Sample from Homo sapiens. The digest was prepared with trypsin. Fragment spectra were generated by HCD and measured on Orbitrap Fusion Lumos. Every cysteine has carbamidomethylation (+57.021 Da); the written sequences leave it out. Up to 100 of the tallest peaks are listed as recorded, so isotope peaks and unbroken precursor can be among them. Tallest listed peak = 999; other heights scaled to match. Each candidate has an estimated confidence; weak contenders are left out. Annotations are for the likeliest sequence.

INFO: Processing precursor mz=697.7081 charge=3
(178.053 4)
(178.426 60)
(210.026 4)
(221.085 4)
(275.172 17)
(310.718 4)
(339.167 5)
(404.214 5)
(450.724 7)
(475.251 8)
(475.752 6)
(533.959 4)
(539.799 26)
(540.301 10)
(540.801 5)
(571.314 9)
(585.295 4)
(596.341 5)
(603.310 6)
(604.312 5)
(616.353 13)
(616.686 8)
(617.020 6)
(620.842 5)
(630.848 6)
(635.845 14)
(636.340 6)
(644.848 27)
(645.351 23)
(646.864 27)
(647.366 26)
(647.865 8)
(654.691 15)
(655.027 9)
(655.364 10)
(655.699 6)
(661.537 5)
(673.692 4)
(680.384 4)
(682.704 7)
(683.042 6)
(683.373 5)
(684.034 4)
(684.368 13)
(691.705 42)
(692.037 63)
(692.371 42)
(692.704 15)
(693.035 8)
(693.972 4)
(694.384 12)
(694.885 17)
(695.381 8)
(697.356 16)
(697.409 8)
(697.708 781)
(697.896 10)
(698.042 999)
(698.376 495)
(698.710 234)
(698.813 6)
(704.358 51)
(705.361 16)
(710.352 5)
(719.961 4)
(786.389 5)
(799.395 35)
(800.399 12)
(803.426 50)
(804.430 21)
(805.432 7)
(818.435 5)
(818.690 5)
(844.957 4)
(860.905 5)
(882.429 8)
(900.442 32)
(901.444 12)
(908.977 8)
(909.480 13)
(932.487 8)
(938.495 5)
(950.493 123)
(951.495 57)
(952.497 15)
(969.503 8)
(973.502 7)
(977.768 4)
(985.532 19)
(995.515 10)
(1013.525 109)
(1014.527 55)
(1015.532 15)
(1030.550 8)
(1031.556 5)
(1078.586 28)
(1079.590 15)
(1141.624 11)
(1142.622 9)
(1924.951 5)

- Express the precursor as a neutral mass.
  2090.102 Da [(m/z − 1.00728) × 3].

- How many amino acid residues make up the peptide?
  The peptide has 19 residues.

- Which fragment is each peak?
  [(275.172, "y3"), (404.214, "y4"), (475.251, "y5"), (603.310, "y6"), (704.358, "y7"), (803.426, "y8"), (950.493, "y9"), (1078.586, "y10"), (539.799, "y10^2"), (596.341, "y11^2"), (646.864, "y12^2"), (616.353, "y17^3"), (654.691, "y18^3"), (585.295, "b5"), (684.368, "b6"), (799.395, "b7"), (900.442, "b8"), (450.724, "b8^2"), (1013.525, "b9"), (1141.624, "b10"), (571.314, "b10^2"), (644.848, "b11^2"), (694.384, "b12^2"), (908.977, "b16^2"), (932.487, "y9-18"), (882.429, "b8-18"), (995.515, "b9-18"), (635.845, "b11-18^2"), (985.532, "a9"), (691.705, "precursor-18^3"), (692.037, "precursor-17^3"), (697.708, "precursor^3"), (540.301, "y10^2 isotope"), (540.801, "y10^2 2nd isotope"), (604.312, "y6 isotope"), (616.686, "y17^3 isotope"), (617.020, "y17^3 2nd isotope"), (645.351, "b11^2 isotope"), (647.366, "y12^2 isotope"), (647.865, "y12^2 2nd isotope"), (655.027, "y18^3 isotope"), (655.364, "y18^3 2nd isotope"), (655.699, "y18^3 3rd isotope"), (692.371, "precursor-17^3 isotope"), (692.704, "precursor-17^3 2nd isotope"), (693.035, "precursor-17^3 3rd isotope"), (694.885, "b12^2 isotope"), (695.381, "b12^2 2nd isotope"), (698.042, "precursor^3 isotope"), (698.376, "precursor^3 2nd isotope"), (698.710, "precursor^3 3rd isotope"), (705.361, "y7 isotope"), (800.399, "b7 isotope"), (804.430, "y8 isotope"), (805.432, "y8 2nd isotope"), (901.444, "b8 isotope"), (909.480, "b16^2 isotope"), (951.495, "y9 isotope"), (952.497, "y9 2nd isotope"), (1014.527, "b9 isotope"), (1015.532, "b9 2nd isotope"), (1079.590, "y10 isotope"), (1142.622, "b10 isotope")]

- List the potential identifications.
  EDRALVDTLKFVTQAEGAK - confident